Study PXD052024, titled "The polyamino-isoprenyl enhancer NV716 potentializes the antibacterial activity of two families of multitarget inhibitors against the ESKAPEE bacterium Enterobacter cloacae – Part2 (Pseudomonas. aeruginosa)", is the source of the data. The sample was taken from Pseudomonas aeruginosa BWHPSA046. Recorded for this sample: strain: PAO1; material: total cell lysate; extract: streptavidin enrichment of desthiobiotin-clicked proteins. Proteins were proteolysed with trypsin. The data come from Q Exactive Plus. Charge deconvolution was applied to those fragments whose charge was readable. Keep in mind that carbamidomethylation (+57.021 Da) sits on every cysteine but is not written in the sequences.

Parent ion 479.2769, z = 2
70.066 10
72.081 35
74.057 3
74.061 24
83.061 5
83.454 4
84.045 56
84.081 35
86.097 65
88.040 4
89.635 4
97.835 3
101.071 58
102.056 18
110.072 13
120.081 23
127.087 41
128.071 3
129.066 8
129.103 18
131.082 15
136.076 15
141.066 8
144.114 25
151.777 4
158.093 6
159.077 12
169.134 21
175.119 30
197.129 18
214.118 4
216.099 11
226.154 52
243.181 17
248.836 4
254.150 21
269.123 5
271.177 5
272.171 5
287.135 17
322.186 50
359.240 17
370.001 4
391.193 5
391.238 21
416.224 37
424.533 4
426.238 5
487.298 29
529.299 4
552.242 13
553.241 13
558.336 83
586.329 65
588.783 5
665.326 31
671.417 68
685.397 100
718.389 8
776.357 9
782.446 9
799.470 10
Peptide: ASQLAQALR
Chance of being right: 99%
Elemental formula: C40H72N14O13
Error: -1.1 ppm
Intensity explained: 37%
Bond coverage: 6 of 8
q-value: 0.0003
Observed mass: 956.539 Da
Residues the ladder does not order: A1-S2, A7-L8
Ion assignments:
84.045: imm(Q-NH3)
86.097: imm(L/I)
101.071: imm(Q)
131.082: a(2)
141.066: b(2)-H2O
158.093: y(1)-NH3
159.077: b(2)
175.119: y(1)
269.123: b(3)-H2O
271.177: y(2)-NH3
287.135: b(3)
359.240: y(3)
487.298: y(4)
558.336: y(5)
671.417: y(6)
782.446: y(7)-NH3